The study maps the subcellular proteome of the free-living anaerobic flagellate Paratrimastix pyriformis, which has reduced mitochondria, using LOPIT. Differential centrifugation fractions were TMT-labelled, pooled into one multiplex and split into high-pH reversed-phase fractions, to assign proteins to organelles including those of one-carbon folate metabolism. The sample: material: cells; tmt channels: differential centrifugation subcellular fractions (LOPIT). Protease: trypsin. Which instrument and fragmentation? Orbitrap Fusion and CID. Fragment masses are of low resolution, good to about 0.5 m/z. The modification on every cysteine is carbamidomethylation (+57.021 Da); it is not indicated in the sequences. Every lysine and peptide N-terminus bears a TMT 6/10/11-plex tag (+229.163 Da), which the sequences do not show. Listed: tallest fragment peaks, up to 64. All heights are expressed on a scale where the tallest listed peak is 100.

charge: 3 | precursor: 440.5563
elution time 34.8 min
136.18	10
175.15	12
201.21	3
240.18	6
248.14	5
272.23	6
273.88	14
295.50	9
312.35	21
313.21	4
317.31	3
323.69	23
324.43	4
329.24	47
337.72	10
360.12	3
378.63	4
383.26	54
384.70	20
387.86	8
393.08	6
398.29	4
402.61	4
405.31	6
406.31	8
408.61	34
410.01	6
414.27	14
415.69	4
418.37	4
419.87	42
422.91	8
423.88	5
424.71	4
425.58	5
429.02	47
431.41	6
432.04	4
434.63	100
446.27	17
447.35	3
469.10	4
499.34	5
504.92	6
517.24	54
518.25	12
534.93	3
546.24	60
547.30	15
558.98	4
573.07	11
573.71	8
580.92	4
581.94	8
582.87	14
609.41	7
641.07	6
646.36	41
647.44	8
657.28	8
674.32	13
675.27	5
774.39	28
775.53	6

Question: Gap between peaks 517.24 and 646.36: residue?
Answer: Measured gap 129.12 versus residue mass 129.04: a match to glutamate (E).

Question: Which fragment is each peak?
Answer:
- Imm-Y, 136.18
- y1, 175.15
- y4++, 273.88
- b1, 317.31
- b4++, 323.69
- y5++, 337.72
- y3, 383.26
- b5++, 387.86
- a2, 418.37
- p-H2O+++, 434.63
- b2, 446.27
- b2 iso1, 447.35
- b3-H2O, 499.34
- b3, 517.24
- b3 iso1, 518.25
- y4, 546.24
- y4 iso1, 547.30
- b8++, 573.71
- b4, 646.36
- b4 iso1, 647.44
- y5-NH3, 657.28
- y5, 674.32
- y5 iso1, 675.27
- b5, 774.39
- b5 iso1, 775.53

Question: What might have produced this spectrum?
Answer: SEAEQYAHR
Match confidence: 99%